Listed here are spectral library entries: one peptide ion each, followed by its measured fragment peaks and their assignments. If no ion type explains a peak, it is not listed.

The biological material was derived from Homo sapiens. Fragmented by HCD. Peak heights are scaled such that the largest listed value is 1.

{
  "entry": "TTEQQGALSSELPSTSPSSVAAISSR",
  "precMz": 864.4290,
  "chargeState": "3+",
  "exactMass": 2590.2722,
  "peaks": [[185.0911,0.054,"b2-H2O"],[240.0970,0.035,"internal EQ-H2O"],[258.1067,0.027,"internal EQ"],[349.1805,0.137,"y3"],[373.1720,0.073,"internal PSTS"],[462.2622,0.043,"y4"],[487.7682,0.136,"y10 2+"],[533.3000,0.140,"y5"],[588.2597,0.039,"b5"],[604.3387,0.190,"y6"],[673.8459,0.715,"y14 2+"],[716.3189,0.124,"b7"],[790.4396,0.049,"y8"],[829.4016,0.140,"b8"],[877.4724,0.056,"y9"],[916.4225,0.070,"b9"],[974.5214,1.000,"y10"],[1061.5414,0.237,"y11"],[1114.5048,0.065,"b11-H2O"],[1132.5040,0.076,"b11"],[1162.6035,0.123,"y12"],[1228.5636,0.058,"b12-NH3"],[1245.5878,0.054,"b12"],[1249.6255,0.076,"y13"],[1346.6862,0.485,"y14"]]
}
How sure: 0.99

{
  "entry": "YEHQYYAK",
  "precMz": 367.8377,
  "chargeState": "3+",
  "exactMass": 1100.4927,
  "peaks": [[110.0716,0.101,"imm(H)"],[129.1022,0.207,"y1-H2O"],[130.0863,0.143,"y1-NH3"],[136.0755,1.000,"imm(Y)"],[147.1127,0.179,"y1"],[200.1392,0.020,"y2-H2O"],[218.1496,0.173,"y2"],[249.0977,0.183,"internal EH-H2O"],[266.1237,0.064,"internal HQ"],[267.1084,0.087,"internal EH"],[377.1553,0.099,"internal EHQ-H2O"],[381.2125,0.117,"y3"],[395.1657,0.042,"internal EHQ"],[405.2006,0.113,"y6 2+"],[412.1617,0.021,"b3-H2O"],[430.1704,0.057,"b3"],[460.7155,0.201,"y7-H2O 2+"],[469.7198,0.051,"y7 2+"],[540.2134,0.076,"b4-H2O"],[544.2761,0.082,"y4"],[558.2281,0.066,"b4"],[655.3083,0.084,"y5-NH3"],[672.3286,0.079,"y5"]]
}
How sure: 0.99

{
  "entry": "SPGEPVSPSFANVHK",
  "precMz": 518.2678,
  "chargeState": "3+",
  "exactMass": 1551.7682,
  "peaks": [[110.0726,0.339,"imm(H)"],[120.0821,0.666,"imm(F)"],[147.1142,0.208,"y1"],[157.0985,0.778,"a2"],[169.1350,0.602,"internal PV-CO"],[185.0937,0.591,"b2"],[197.1302,0.429,"internal PV"],[242.1152,0.510,"b3"],[266.1618,0.257,"y2-H2O"],[284.1265,0.522,"internal PGE"],[343.1635,0.239,"a4"],[353.1485,0.188,"b4-H2O"],[371.1594,1.000,"b4"],[450.2443,0.900,"y8 2+"],[468.2099,0.241,"b5"],[480.2493,0.195,"internal PGEPV"],[493.7604,0.360,"y9 2+"],[497.2891,0.295,"y4"],[549.2726,0.185,"b6-H2O"],[567.2830,0.473,"b6"],[568.3306,0.582,"y5"],[591.8229,0.491,"y11 2+"],[636.3044,0.354,"b7-H2O"],[654.3166,0.393,"b7"],[715.3953,0.708,"y6"],[802.4266,0.767,"y7"],[899.4812,0.948,"y8"],[986.5123,0.705,"y9"]]
}
How sure: 0.99

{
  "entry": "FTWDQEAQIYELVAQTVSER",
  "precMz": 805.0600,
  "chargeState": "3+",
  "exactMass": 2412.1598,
  "peaks": [[101.0717,0.178,"imm(Q)"],[102.0556,0.135,"imm(E)"],[120.0813,0.447,"imm(F)"],[136.0760,1.000,"imm(Y)"],[159.0919,0.266,"imm(W)"],[175.1198,0.393,"y1"],[200.1029,0.174,"internal AQ"],[201.1245,0.114,"internal TV"],[221.1316,0.089,"a2"],[249.1237,0.085,"b2"],[249.1613,0.086,"internal IY-CO"],[265.1176,0.095,"internal YE-CO"],[277.1541,0.094,"internal IY"],[293.1135,0.315,"internal YE"],[304.1615,0.090,"y2"],[329.1477,0.081,"internal QEA"],[391.1943,0.271,"y3"],[406.1989,0.096,"internal IYE"],[490.2616,0.182,"y4"],[591.3100,0.353,"y5"],[702.3419,0.093,"y6-NH3"],[719.3696,0.432,"y6"],[772.3996,0.092,"y7-H2O"],[790.4081,0.955,"y7"],[807.3304,0.115,"b6"],[878.3660,0.080,"b7"],[889.4744,0.526,"y8"],[988.4074,0.087,"b8-H2O"],[1002.5607,0.258,"y9"],[1006.4233,0.211,"b8"],[1119.5117,0.174,"b9"],[1131.5953,0.124,"y10"]]
}
How sure: 0.99

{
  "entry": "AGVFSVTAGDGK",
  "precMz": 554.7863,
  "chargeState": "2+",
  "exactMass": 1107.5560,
  "peaks": [[101.0714,0.058,"a2"],[120.0811,0.760,"imm(F)"],[129.0661,0.093,"b2"],[129.1025,0.292,"y1-H2O"],[130.0865,0.108,"y1-NH3"],[147.1130,0.171,"y1"],[186.1239,0.047,"y2-H2O"],[187.1078,0.047,"y2-NH3"],[200.1397,0.083,"a3"],[204.1345,0.320,"y2"],[207.1131,0.067,"internal FS-CO"],[219.1494,0.152,"internal VF-CO"],[228.1345,0.579,"b3"],[235.1078,0.105,"internal FS"],[247.1444,0.063,"internal VF"],[319.1613,0.113,"y3"],[345.1397,0.073,"internal TAGD"],[376.1827,0.307,"y4"],[432.2166,0.048,"y9-H2O 2+"],[441.2180,0.048,"y9 2+"],[444.2225,0.050,"b5-H2O"],[447.2200,0.304,"y5"],[530.2570,0.062,"y6-H2O"],[548.2682,0.698,"y6"],[647.3358,0.399,"y7"],[716.3608,0.068,"y8-H2O"],[733.3828,0.086,"b8"],[734.3690,1.000,"y8"],[863.4260,0.103,"y9-H2O"],[881.4370,0.823,"y9"]]
}
How sure: 0.99